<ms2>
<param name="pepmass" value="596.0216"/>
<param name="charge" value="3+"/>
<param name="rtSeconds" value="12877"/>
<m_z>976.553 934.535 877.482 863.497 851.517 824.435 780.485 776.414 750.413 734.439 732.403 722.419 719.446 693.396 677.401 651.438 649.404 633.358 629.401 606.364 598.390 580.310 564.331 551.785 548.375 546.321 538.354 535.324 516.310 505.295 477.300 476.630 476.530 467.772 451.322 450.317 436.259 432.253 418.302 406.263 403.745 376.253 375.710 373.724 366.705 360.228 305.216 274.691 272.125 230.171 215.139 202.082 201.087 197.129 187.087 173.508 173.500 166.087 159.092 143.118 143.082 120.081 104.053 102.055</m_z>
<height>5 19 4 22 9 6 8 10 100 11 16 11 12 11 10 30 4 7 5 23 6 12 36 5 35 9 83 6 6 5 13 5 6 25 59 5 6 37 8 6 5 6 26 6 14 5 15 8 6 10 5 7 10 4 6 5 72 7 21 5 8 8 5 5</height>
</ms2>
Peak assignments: 102.055 [imm(E)]; 143.082 [int(AA)]; 159.092 [imm(W)]; 201.087 [int(AE)]; 272.125 [int(AAE)]; 305.216 [tag ion]; 406.263 [b1]; 451.322 [y1]; 477.300 [b2]; 538.354 [y2]; 546.321 [b3-H2O]; 564.331 [b3]; 651.438 [y3]; 722.419 [a4]; 732.403 [b4-H2O]; 750.413 [b4]; 780.485 [y4]; 851.517 [y5]; 863.497 [b5]; 934.535 [b6]
Call: (+304.21)-TASWLAAELSK(+304.21) via the M+1 peak 90% / (+304.21)-MVALSTSMLPK(+304.21) 5%
More than one peptide fits the precursor and some of the fragments.
PTMs: a TMTpro tag on the N-terminus and a TMTpro tag on K11
Chemical formula: C69[13C]14H135N15[15N]4O23
Calculated mass: 1784.0329 Da
Explained intensity: 50%

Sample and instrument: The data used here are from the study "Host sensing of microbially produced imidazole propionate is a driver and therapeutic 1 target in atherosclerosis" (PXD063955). The origin of the sample is Mus musculus. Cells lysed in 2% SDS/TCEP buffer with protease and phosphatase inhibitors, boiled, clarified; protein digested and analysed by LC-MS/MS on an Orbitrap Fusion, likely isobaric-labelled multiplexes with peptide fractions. Cleavage enzyme: trypsin. Instrument: Orbitrap Fusion, HCD.